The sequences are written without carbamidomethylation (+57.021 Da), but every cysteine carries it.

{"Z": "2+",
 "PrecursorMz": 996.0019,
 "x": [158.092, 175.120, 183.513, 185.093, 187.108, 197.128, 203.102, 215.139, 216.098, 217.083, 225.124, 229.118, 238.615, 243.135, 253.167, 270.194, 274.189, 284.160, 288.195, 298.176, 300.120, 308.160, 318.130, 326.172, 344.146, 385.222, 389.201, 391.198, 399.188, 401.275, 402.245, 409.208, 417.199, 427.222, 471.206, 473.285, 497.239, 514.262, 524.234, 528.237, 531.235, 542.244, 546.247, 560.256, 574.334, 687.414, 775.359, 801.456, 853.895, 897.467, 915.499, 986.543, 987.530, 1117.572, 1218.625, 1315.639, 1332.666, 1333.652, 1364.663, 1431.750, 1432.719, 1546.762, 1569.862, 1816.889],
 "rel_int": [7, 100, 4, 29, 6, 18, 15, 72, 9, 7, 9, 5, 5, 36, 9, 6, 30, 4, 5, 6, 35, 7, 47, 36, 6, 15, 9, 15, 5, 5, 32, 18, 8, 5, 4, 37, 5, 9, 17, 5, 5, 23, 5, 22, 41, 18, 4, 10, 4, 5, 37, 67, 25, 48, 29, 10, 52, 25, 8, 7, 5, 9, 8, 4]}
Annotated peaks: 175.120 y1, 215.139 a2, 986.543 y9, 1332.666 y12, 1117.572 y10, 318.130 internal TTD, 574.334 y5, 915.499 y8, 473.285 y4, 243.135 b2, 326.172 b3-H2O, 300.120 internal TTD-H2O, 402.245 y3, 274.189 y2, 185.093 internal TT-H2O, 1218.625 y11, 542.244 b5-H2O, 560.256 b5, 687.414 y6, 385.222 y3-NH3, 203.102 internal TT, 801.456 y7, 1315.639 y12-NH3, 225.124 b2-H2O, 216.098 internal NT, 1546.762 y14, 417.199 internal TTDV, 158.092 y1-NH3, 217.083 internal TD, 1431.750 y13, 427.222 b4-H2O, 1816.889 b17
Proposed peptide: EITTDVNTMANNLTAQVR
Estimated confidence: 0.90
Elemental formula: C81H139N25O31S
Mass error: +5.2 ppm
Cleavages seen: 15 of 17
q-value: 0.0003
From protein: histidine kinase (SMACR_00616, A0A8S8ZHC5)
Position in protein: 631-648
Precursor neutral mass: 1989.989 Da

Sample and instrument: The specimen is from Sordaria macrospora. Proximity labeling (BioID) with a smaller miniTurboID biotin ligase was tested in the filamentous fungus Sordaria macrospora, using the STRIPAK interactor SCI1 as bait. Strains expressing SCI1-TurboID, SCI1-miniTurboID (complementing a sci1 deletion) or free TurboID (control) were grown in three biological replicates, and biotinylated proteins were enriched and identified by label-free LC-MS. Conditions of this sample: material: mycelium, biotin affinity-enriched proteins; medium: Biomalt maize medium. Cleavage enzyme: trypsin. What were the spectra measured on? Q Exactive HF. The software merged each recognised isotope cluster into one peak at charge 1.